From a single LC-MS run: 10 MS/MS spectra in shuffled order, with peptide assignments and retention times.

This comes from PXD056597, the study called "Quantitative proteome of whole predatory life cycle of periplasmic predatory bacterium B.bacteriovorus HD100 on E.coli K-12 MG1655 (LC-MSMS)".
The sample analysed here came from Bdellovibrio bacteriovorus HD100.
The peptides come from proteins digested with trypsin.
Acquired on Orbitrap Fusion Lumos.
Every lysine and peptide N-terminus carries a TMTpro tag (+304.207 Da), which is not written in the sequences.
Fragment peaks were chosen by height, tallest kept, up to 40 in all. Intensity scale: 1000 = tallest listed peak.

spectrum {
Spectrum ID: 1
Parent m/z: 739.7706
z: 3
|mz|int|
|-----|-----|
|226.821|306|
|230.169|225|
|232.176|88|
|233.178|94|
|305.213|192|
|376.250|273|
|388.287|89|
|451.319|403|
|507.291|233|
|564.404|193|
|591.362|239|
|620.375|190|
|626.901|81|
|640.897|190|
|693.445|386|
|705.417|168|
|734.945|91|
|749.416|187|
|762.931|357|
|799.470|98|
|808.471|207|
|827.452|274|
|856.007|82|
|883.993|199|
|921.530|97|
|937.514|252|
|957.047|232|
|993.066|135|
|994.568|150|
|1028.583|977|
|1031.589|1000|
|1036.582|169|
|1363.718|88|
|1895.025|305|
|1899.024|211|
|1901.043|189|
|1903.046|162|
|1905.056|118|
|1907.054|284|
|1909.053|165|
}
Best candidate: AMIEKVEDELK
Confidence: 99%
Peaks accounted for:
m/z 451.319: y1
m/z 693.445: y3
m/z 762.931: b8²⁺
m/z 827.452: b9²⁺
m/z 376.250: b1
m/z 937.514: y5
m/z 591.362: b5²⁺
m/z 507.291: b2
m/z 808.471: y4
m/z 883.993: b10²⁺
m/z 564.404: y2
m/z 305.213: cleaved tag
m/z 620.375: b3
m/z 640.897: b6²⁺
m/z 749.416: b4
m/z 1036.582: y6
m/z 705.417: b7²⁺
m/z 799.470: y8²⁺
m/z 921.530: y10²⁺
m/z 734.945: y7²⁺
m/z 856.007: y9²⁺
Recorded at 82.3 min

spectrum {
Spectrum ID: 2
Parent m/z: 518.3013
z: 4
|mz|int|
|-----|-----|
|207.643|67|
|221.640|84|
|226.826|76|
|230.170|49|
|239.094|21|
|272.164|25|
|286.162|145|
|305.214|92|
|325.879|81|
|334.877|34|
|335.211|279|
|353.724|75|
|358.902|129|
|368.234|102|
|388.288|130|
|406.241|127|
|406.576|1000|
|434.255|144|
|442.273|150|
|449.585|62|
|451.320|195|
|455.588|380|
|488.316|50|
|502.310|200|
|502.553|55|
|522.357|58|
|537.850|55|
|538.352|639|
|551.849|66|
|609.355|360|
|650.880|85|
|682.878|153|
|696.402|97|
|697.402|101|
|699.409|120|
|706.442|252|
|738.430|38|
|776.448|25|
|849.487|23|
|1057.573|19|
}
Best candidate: HEKVDM[Oxidation]PASK
Confidence: 99%
Peaks accounted for:
m/z 406.576: b5³⁺
m/z 538.352: y2
m/z 455.588: b6³⁺
m/z 609.355: b5²⁺
m/z 335.211: b3³⁺
m/z 706.442: y4
m/z 502.310: b3²⁺
m/z 451.320: y1
m/z 682.878: b6²⁺
m/z 442.273: b1
m/z 286.162: b2²⁺
m/z 368.234: b4³⁺
m/z 305.214: cleaved tag
m/z 221.640: b1²⁺
m/z 353.724: y4²⁺
m/z 551.849: b4²⁺
m/z 776.448: internal-EKVD
Recorded at 35.5 min

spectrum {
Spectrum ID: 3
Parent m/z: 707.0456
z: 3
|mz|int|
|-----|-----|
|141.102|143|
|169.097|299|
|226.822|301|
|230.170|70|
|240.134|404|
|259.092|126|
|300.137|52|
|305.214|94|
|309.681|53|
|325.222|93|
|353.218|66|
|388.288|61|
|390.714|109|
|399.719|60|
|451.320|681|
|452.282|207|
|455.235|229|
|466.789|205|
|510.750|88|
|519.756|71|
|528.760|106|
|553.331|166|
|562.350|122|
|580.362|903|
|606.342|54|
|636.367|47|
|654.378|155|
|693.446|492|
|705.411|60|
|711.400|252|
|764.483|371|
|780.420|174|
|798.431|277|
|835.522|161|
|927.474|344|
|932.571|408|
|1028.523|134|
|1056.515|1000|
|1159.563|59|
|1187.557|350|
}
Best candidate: FTTGSEEMPAALEK
Confidence: 99%
Peaks accounted for:
m/z 1056.515: b7
m/z 580.362: y2
m/z 451.320: y1
m/z 693.446: y3
m/z 932.571: y6
m/z 240.134: internal-PAA
m/z 764.483: y4
m/z 1187.557: b8
m/z 927.474: b6
m/z 169.097: internal-PA
m/z 798.431: b5
m/z 711.400: b4
m/z 452.282: b1
m/z 466.789: y6²⁺
m/z 780.420: b5-H2O
m/z 553.331: b2
m/z 835.522: y5
m/z 654.378: b3
m/z 141.102: internal-PA-CO
m/z 1028.523: a7
m/z 259.092: internal-EE
m/z 562.350: y2-H2O
m/z 305.214: cleaved tag
m/z 353.218: internal-PAAL
m/z 1159.563: a8
m/z 300.137: internal-MPA
m/z 636.367: b3-H2O
Recorded at 71.3 min

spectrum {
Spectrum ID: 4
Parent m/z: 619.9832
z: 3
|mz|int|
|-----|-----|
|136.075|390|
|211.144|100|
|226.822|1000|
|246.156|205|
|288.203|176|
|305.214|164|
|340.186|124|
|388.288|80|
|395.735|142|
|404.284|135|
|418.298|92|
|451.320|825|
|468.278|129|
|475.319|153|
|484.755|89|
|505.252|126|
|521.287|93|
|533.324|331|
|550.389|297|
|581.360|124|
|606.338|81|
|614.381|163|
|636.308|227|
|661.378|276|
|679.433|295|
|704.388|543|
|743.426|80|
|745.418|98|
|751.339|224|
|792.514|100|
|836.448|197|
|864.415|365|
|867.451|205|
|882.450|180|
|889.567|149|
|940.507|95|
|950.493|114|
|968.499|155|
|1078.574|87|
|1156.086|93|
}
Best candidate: LDQM[Oxidation]SVIDFQDAR
Confidence: 99%
Peaks accounted for:
m/z 864.415: y7
m/z 533.324: b2
m/z 661.378: b3
m/z 636.308: y5
m/z 751.339: y6
m/z 246.156: y2
m/z 305.214: cleaved tag
m/z 418.298: b1
Further peaks fit a co-eluting peptide: VAGGDYTPLEVK (3+, m/z 619.69): y1 451.320, b2 475.319, y2 550.389, y3 679.433, b5 704.388, y4 792.514, b6 867.451, y5 889.567, b7 968.499
Recorded at 67.6 min

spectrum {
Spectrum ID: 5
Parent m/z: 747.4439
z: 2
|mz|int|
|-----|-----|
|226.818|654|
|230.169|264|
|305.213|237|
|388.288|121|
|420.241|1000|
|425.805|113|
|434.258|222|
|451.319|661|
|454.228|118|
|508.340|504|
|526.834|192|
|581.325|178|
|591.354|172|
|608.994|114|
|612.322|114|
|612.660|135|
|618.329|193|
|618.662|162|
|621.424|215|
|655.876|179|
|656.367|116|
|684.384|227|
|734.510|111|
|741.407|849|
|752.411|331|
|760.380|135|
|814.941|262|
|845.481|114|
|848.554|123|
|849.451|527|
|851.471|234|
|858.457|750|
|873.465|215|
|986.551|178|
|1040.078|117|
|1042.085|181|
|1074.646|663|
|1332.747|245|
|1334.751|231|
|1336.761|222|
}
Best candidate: DPENLLGK
Confidence: 99%
Peaks accounted for:
m/z 420.241: b1
m/z 1074.646: y7
m/z 451.319: y1
m/z 508.340: y2
m/z 305.213: cleaved tag
m/z 873.465: b5
m/z 621.424: y3
m/z 986.551: b6
m/z 760.380: b4
m/z 848.554: y5
m/z 454.228: internal-PENL
m/z 734.510: y4
Recorded at 66.0 min

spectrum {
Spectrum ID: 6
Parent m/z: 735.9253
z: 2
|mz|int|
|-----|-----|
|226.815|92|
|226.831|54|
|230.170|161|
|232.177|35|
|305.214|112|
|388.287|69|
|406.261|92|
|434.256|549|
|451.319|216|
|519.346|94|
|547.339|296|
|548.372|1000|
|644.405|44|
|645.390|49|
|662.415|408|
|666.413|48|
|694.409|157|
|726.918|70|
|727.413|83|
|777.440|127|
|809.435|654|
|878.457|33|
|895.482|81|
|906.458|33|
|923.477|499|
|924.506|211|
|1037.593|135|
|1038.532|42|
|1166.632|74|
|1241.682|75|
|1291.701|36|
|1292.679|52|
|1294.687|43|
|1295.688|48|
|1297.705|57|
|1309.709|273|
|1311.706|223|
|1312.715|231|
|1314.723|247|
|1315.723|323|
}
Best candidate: EIFDNPK
Confidence: 99%
Peaks accounted for:
m/z 548.372: y2
m/z 809.435: b4
m/z 434.256: b1
m/z 923.477: b5
m/z 662.415: y3
m/z 547.339: b2
m/z 451.319: y1
m/z 924.506: y5
m/z 694.409: b3
m/z 1037.593: y6
m/z 777.440: y4
m/z 305.214: cleaved tag
m/z 519.346: a2
m/z 406.261: a1
m/z 727.413: precursor-NH3²⁺
m/z 895.482: a5
m/z 726.918: precursor-H2O²⁺
m/z 645.390: y3-NH3
m/z 666.413: a3
m/z 644.405: y3-H2O
m/z 906.458: b5-NH3
Recorded at 60.5 min

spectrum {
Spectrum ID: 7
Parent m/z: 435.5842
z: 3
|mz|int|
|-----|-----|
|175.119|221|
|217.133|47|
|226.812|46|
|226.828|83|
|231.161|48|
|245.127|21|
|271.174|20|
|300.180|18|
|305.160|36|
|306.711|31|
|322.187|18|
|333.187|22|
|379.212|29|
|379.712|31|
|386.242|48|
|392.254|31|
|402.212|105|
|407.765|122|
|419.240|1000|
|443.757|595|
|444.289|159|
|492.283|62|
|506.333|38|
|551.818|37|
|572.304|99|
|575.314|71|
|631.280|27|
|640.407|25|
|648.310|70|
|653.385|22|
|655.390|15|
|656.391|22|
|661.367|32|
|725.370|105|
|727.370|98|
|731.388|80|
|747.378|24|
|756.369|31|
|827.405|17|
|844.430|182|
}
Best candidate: RPVNDPFR
Confidence: 99%
Peaks accounted for:
m/z 419.240: y3
m/z 443.757: b5²⁺
m/z 175.119: y1
m/z 844.430: y7
m/z 402.212: y3-NH3
m/z 648.310: y5
m/z 492.283: b6²⁺
m/z 386.242: b4²⁺
m/z 231.161: b1²⁺
m/z 217.133: internal-PF-CO
m/z 305.160: y2-NH3
m/z 631.280: y5-NH3
m/z 640.407: b3-NH3
m/z 747.378: y6
m/z 245.127: internal-PF
m/z 271.174: b2-NH3²⁺
m/z 322.187: y2
m/z 827.405: y7-NH3
Recorded at 42.7 min

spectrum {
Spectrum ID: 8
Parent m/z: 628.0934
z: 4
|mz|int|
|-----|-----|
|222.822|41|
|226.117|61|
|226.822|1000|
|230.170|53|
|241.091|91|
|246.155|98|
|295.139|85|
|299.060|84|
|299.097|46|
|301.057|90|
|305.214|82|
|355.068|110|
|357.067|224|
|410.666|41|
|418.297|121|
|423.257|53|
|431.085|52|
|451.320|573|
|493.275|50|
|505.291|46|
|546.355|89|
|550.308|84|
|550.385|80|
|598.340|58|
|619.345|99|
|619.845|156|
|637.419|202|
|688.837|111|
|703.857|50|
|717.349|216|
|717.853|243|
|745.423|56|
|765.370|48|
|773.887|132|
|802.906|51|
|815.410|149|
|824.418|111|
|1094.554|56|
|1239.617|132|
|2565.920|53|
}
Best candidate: IQSEYNEAHGITPQSVK
Confidence: 99%
Peaks accounted for:
m/z 451.320: y1
m/z 717.853: b10²⁺ iso1
m/z 717.349: b10²⁺
m/z 637.419: y3
m/z 815.410: b12-H2O²⁺
m/z 773.887: b11²⁺
m/z 1239.617: b8
m/z 418.297: b1
m/z 824.418: b12²⁺
m/z 688.837: b9²⁺
m/z 546.355: b2
m/z 305.214: cleaved tag
m/z 550.385: y2
m/z 423.257: y5-NH3²⁺
m/z 765.370: b11-NH3²⁺
Recorded at 56.7 min

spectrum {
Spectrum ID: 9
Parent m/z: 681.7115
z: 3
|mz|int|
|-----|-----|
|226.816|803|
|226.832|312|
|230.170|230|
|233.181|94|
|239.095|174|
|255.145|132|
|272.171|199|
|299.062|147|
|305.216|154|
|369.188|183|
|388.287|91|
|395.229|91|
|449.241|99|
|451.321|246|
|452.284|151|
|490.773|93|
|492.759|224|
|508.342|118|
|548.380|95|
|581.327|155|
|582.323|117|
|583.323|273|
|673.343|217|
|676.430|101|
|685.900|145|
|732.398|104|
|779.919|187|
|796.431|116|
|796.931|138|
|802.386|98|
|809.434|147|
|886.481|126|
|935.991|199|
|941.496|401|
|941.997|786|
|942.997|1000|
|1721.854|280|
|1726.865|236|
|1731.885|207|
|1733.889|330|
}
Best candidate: FEVEKEMGVNPR
Confidence: 99%
Peaks accounted for:
m/z 673.343: y6
m/z 272.171: y2
m/z 779.919: b8²⁺
m/z 369.188: y3-NH3
m/z 581.327: b2
m/z 305.216: cleaved tag
m/z 452.284: b1
m/z 809.434: b4
m/z 685.900: b6²⁺
m/z 796.931: y11²⁺ iso1
m/z 255.145: y2-NH3
m/z 886.481: b10²⁺
m/z 796.431: y11²⁺
m/z 802.386: y7
Recorded at 62.5 min

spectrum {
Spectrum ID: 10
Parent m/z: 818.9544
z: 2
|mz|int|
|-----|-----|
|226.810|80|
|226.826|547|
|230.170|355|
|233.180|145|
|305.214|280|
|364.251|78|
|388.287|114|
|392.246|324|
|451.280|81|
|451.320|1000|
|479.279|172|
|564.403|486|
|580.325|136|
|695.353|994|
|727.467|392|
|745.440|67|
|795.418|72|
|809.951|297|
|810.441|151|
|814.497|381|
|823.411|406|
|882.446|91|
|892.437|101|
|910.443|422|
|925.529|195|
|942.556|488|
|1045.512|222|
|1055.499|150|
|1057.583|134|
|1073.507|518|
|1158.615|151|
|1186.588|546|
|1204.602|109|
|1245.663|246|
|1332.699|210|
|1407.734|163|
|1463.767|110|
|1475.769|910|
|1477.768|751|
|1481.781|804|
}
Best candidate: SSTDQSYLK
Confidence: 99%
Peaks accounted for:
m/z 451.320: y1
m/z 695.353: b4
m/z 1186.588: b8
m/z 1073.507: b7
m/z 942.556: y5
m/z 564.403: y2
m/z 910.443: b6
m/z 823.411: b5
m/z 727.467: y3
m/z 814.497: y4
m/z 392.246: b1
m/z 809.951: precursor-H2O²⁺
m/z 305.214: cleaved tag
m/z 1245.663: y8
m/z 1045.512: a7
m/z 925.529: y5-NH3
m/z 479.279: b2
m/z 810.441: precursor-NH3²⁺
m/z 1055.499: b7-H2O
m/z 580.325: b3
m/z 1057.583: y6
m/z 892.437: b6-H2O
m/z 882.446: a6
m/z 451.280: a2
m/z 364.251: a1
m/z 795.418: a5
Recorded at 48.9 min